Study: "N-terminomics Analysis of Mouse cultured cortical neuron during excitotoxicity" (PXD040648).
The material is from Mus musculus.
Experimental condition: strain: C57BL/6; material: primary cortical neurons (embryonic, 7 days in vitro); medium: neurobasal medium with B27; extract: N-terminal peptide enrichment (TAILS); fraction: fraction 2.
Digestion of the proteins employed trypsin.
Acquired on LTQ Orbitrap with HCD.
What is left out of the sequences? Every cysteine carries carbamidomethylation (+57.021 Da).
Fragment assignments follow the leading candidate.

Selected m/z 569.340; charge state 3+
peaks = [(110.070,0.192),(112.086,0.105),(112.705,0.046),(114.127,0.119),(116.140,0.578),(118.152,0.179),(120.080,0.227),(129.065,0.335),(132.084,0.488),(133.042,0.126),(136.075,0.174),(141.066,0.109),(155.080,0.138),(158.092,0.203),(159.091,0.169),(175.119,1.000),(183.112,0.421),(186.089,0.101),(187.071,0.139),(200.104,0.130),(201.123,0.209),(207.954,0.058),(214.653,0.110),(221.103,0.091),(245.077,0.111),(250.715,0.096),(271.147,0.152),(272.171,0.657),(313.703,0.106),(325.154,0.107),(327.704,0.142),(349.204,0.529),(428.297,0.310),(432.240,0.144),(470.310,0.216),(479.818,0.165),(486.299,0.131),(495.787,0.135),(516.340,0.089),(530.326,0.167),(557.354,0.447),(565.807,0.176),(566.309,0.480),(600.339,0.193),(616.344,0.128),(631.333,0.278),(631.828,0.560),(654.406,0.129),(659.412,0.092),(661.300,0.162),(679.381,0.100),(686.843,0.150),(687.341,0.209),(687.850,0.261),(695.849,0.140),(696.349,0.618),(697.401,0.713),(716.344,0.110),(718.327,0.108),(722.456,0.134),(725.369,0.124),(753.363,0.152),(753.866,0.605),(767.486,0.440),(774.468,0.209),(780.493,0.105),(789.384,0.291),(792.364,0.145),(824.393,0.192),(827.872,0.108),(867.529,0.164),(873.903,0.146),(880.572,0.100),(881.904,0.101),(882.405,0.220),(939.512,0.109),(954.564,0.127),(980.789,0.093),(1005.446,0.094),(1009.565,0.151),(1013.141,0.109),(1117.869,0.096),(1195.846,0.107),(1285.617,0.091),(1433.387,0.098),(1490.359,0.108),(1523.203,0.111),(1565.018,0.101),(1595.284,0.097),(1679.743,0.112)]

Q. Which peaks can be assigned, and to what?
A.
m/z 112.086: immonium R-NH3
m/z 132.084: a1
m/z 158.092: y1-NH3
m/z 175.119: y1
m/z 214.653: y3^2+
m/z 272.171: y2
m/z 327.704: b5^2+
m/z 349.204: y6^2+
m/z 428.297: y3
m/z 557.354: b4
m/z 600.339: y5
m/z 654.406: b5
m/z 679.381: y6-H2O
m/z 697.401: y6
m/z 767.486: b6
m/z 880.572: b7

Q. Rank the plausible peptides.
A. (me2)-MK(me2)QLPILEPGDK(me2)PR
P(correct): 90%

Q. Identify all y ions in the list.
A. y1, y2, y3, y5 and y6.